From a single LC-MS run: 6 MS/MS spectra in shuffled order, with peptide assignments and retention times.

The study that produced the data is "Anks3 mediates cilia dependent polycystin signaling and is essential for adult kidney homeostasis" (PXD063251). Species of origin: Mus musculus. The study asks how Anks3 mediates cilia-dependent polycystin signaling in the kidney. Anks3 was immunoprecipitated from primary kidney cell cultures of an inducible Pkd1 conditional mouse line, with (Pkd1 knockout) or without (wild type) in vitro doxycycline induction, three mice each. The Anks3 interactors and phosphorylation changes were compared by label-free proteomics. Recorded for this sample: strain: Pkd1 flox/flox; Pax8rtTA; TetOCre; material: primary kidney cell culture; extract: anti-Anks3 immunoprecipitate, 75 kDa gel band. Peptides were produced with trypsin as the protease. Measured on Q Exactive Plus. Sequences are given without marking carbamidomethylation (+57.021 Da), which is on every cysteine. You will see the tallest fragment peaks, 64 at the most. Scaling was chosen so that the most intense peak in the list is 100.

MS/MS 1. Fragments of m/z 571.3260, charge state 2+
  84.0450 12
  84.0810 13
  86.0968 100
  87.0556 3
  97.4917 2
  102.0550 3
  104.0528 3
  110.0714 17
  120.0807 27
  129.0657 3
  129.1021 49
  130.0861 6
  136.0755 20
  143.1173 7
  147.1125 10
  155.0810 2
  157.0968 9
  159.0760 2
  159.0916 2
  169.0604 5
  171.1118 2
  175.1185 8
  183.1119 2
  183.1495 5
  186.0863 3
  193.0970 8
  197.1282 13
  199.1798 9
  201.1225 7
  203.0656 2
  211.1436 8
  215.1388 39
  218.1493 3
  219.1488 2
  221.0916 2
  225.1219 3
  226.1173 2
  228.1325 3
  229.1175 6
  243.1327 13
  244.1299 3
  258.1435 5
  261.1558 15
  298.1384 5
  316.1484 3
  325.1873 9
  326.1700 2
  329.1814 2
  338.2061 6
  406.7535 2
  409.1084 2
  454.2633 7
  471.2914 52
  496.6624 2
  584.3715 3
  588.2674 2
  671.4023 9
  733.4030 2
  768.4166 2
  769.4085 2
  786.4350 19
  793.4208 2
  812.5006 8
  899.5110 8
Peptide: ELLDSLPLNK
Reliability: 99%
Peak identities: L/I immonium (86.10); y4 (471.29); y1-H2O (129.10); a2 (215.14); y7 (786.44); y2 (261.16); b2 (243.13); K-NH3 immonium (84.08); E-H2O immonium (84.05); y1 (147.11); int. PLN (325.19); y6 (671.40); y8 (899.51); int. LP (211.14); int. SL (201.12); y4-NH3 (454.26); int. LD (229.12); y1-NH3 (130.09); b3-H2O (338.21); int. LP-CO (183.15); int. LDS-H2O (298.14); b2-H2O (225.12); int. LDS (316.15); int. LN (228.13); a1 (102.06); y5 (584.37); N immonium (87.06); y2-NH3 (244.13); int. SL-H2O (183.11); int. DS (203.07); y7-NH3 (769.41); b7 (768.42)
Elution time: 106.0 minutes

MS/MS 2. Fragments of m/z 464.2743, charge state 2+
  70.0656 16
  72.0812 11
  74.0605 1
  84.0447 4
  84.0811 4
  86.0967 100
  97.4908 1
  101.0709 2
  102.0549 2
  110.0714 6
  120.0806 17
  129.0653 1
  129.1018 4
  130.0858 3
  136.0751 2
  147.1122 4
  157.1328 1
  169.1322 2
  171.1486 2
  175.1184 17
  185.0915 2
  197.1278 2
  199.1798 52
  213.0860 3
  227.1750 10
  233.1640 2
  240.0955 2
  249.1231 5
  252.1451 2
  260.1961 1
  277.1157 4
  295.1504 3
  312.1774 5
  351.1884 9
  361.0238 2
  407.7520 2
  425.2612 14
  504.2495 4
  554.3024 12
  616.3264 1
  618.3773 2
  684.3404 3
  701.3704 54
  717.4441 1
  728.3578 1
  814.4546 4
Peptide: LIFEIHR
Reliability: 99%
Peak identities: L/I immonium (86.10); y5 (701.37); a2 (199.18); F immonium (120.08); y1 (175.12); y3 (425.26); y4 (554.30); b2 (227.18); y5++ (351.19); H immonium (110.07); y2 (312.18); int. FE-CO (249.12); E-H2O immonium (84.04); int. FE (277.12); y6 (814.45); y2-NH3 (295.15); y5-NH3 (684.34); E immonium (102.05)
Elution time: 80.8 minutes

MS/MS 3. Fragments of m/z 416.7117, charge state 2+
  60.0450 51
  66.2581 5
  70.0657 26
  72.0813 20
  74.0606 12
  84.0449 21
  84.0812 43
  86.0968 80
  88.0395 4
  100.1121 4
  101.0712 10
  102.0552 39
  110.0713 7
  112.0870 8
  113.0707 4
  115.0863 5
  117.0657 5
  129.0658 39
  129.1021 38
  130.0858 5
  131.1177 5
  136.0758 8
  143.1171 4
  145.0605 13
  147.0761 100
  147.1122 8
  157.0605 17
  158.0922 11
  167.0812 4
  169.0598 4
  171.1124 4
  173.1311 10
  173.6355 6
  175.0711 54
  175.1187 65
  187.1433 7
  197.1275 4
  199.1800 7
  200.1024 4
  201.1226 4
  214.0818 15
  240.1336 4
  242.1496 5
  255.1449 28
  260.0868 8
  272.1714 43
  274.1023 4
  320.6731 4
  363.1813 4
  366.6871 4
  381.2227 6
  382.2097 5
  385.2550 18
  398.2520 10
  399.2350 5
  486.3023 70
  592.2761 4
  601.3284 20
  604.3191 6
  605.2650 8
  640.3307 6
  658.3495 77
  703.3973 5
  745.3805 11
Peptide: SSGDTLPR
Reliability: 99%
Peak identities: a2 (147.08); L/I immonium (86.10); y6 (658.35); y4 (486.30); y1 (175.12); b2 (175.07); a1 (60.05); y2 (272.17); y2-NH3 (255.14); P immonium (70.07); y5 (601.33); y3 (385.26); b2-H2O (157.06); b3-H2O (214.08); int. SG (145.06); T immonium (74.06); y1-NH3 (158.09); y7 (745.38); R-NH3 immonium (112.09); int. SGD (260.09); int. SG-CO (117.07); y6-H2O++ (320.67); int. GDT (274.10); D immonium (88.04)
Elution time: 30.1 minutes

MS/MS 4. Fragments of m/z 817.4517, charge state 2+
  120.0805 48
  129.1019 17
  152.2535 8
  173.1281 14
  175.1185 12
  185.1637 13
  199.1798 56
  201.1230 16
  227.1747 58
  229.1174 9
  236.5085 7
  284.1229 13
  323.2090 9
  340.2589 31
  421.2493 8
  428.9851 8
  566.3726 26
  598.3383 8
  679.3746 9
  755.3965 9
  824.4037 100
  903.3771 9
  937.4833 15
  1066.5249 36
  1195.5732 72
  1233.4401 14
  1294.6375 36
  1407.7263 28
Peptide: IILVEELPNQFYR
Reliability: 99%
Peak identities: y6 (824.40); y9 (1195.57); b2 (227.17); a2 (199.18); F immonium (120.08); y8 (1066.52); y10 (1294.64); b3 (340.26); y11 (1407.73); int. VE-CO (201.12); y7 (937.48); y1 (175.12); int. VE (229.12)
Elution time: 136.6 minutes

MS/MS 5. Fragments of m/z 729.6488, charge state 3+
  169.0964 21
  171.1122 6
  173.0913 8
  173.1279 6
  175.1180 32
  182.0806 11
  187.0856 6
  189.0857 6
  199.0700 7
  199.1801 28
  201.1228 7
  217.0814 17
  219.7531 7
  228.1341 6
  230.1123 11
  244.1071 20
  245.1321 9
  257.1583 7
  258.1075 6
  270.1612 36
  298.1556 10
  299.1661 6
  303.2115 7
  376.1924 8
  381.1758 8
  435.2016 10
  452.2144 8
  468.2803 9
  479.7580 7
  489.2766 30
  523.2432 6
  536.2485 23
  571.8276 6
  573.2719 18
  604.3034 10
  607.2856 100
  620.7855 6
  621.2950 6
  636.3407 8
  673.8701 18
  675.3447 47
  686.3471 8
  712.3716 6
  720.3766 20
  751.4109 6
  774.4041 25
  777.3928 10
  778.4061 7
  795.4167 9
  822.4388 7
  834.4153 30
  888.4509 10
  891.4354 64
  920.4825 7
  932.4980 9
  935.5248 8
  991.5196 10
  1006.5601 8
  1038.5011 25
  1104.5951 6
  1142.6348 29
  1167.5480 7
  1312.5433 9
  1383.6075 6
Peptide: GWSESEQSEEFGGGIATMER
Reliability: 99%
Peak identities: y5 (607.29); y9 (891.44); y1 (175.12); y8 (834.42); y10 (1038.50); y4 (536.25); y6 (720.38); b2 (244.11); y3 (435.20); y7 (777.39); y11 (1167.55); y13 (1383.61); int. GGI (228.13)
Elution time: 104.3 minutes

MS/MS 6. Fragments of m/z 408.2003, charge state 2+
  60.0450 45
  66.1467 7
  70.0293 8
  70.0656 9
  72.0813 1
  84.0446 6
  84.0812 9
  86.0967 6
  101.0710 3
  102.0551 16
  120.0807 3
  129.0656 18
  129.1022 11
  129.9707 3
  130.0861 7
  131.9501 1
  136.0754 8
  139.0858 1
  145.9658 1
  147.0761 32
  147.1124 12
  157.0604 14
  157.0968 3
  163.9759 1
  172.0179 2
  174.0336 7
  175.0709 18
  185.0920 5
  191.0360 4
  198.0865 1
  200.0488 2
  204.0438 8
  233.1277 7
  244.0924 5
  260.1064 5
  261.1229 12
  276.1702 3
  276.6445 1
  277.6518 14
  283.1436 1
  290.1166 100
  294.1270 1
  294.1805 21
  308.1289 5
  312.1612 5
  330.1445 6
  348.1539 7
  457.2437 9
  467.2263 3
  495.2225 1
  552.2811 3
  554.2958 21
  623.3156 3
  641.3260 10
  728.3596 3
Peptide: SSSPYFK
Reliability: 99%
Peak identities: a1 (60.05); a2 (147.08); y4 (554.30); y2 (294.18); b2 (175.07); y4++ (277.65); b2-H2O (157.06); y1 (147.11); int. PY (261.12); y1-H2O (129.10); y5 (641.33); K-NH3 immonium (84.08); y3 (457.24); P immonium (70.07); Y immonium (136.08); int. PY-CO (233.13); int. SPY (348.15); y1-NH3 (130.09); int. SPY-H2O (330.14); int. SP (185.09); b3-H2O (244.09); y5-H2O++ (312.16); y6 (728.36); int. SP-CO (157.10); y5-H2O (623.32); F immonium (120.08); y2-H2O (276.17); int. SPYF (495.22)
Elution time: 40.6 minutes